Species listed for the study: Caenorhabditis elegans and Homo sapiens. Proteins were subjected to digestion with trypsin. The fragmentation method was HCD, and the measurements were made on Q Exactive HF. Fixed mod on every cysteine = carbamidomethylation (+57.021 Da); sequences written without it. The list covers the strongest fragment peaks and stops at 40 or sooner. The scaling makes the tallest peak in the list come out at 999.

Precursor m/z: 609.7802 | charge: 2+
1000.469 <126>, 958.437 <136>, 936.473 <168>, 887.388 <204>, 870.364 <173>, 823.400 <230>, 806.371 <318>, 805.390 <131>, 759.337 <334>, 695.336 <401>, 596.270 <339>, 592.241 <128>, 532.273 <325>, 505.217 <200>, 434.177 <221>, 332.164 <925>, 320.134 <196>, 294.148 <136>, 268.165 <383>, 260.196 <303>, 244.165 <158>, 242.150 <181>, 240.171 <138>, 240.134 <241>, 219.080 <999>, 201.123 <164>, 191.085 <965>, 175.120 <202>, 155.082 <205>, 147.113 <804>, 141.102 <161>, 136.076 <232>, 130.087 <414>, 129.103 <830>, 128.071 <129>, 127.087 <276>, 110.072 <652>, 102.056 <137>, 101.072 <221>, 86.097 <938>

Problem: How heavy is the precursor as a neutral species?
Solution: The value is 1217.546 Da, the product of (m/z − 1.00728) and 2.

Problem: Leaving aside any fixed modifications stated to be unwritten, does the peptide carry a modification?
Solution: Yes. The peptide carries the following: oxidation on M1 and oxidation on M10.

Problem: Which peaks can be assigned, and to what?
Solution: 147.11: y1, 294.15: y2, 596.27: y6, 759.34: y7, 887.39: y8, 1000.47: y9, 219.08: b2, 332.16: b3, 129.10: y1-H2O, 130.09: y1-NH3, 532.27: y6-CH4SO, 695.34: y7-CH4SO, 823.40: y8-CH4SO, 870.36: y8-NH3, 936.47: y9-CH4SO, 155.08: b2-CH4SO, 268.17: b3-CH4SO, 191.09: a2, 242.15: internal IQ, 86.10: immonium L/I, 101.07: immonium Q, 136.08: immonium Y

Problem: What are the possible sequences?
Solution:
#1 M(ox)AIQYGTGSM(ox)K [0.99]

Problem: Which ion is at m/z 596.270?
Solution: The ion y6 gives the peak at m/z 596.270; it corresponds to the last 6 residues (GTGSMK), charge 1+.

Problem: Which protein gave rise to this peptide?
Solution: Aspartic protease 4 (asp-4, Q21966, Caenorhabditis elegans), residues 153 to 163.

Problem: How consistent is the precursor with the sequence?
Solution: Theoretical m/z 609.7783; mass error +3.1 ppm.